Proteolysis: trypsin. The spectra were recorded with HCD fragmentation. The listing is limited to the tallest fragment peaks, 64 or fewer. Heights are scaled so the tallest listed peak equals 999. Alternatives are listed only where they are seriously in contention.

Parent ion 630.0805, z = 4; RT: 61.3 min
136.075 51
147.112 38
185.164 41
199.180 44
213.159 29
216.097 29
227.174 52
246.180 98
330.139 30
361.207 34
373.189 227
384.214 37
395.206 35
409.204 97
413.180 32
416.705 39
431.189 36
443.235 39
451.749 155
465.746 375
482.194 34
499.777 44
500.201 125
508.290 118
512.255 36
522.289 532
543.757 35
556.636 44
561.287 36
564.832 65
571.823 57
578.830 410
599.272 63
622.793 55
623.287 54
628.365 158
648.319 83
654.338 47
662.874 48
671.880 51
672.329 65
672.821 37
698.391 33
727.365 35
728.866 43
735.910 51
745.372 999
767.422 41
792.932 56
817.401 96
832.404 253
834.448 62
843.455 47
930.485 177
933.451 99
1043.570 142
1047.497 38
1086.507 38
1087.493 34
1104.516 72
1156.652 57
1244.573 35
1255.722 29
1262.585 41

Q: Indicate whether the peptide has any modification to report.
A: Yes, it carries oxidation on M1.

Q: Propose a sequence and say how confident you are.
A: M[+15.9949]KHVAAYLLLVSAGNTSPSAEDVK
How sure: 0.99
Alternatives: none found

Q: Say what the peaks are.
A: 147.112 y1, 246.180 y2, 361.207 y3, 561.287 y5, 648.319 y6, 745.372 y7, 373.189 y7^2+, 832.404 y8, 416.705 y8^2+, 933.451 y9, 1047.497 y10, 1104.516 y11, 1262.585 y13, 654.338 b6, 817.401 b7, 409.204 b7^2+, 930.485 b8, 465.746 b8^2+, 1043.570 b9, 522.289 b9^2+, 1156.652 b10, 578.830 b10^2+, 1255.722 b11, 628.365 b11^2+, 671.880 b12^2+, 735.910 b14^2+, 792.932 b15^2+, 843.455 b16^2+, 727.365 y7-H2O, 1086.507 y11-H2O, 1087.493 y11-NH3, 543.757 y11-H2O^2+, 1244.573 y13-H2O, 622.793 y13-H2O^2+, 623.287 y13-NH3^2+, 672.329 y14-H2O^2+, 672.821 y14-NH3^2+, 728.866 y15-H2O^2+, 662.874 b12-H2O^2+, 698.391 b13-H2O^2+, 834.448 b16-H2O^2+, 185.164 int. LV-CO, 199.180 int. LL-CO, 213.159 int. LV, 216.097 int. NT, 227.174 int. LL, 330.139 int. SAGN, 500.201 int. PSAED, 136.075 imm. Y

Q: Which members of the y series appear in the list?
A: y1, y2, y3, y5, y6, y7, y8, y9, y10, y11 and y13.

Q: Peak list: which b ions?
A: b6, b7, b8, b9, b10, b11, b12, b14, b15 and b16.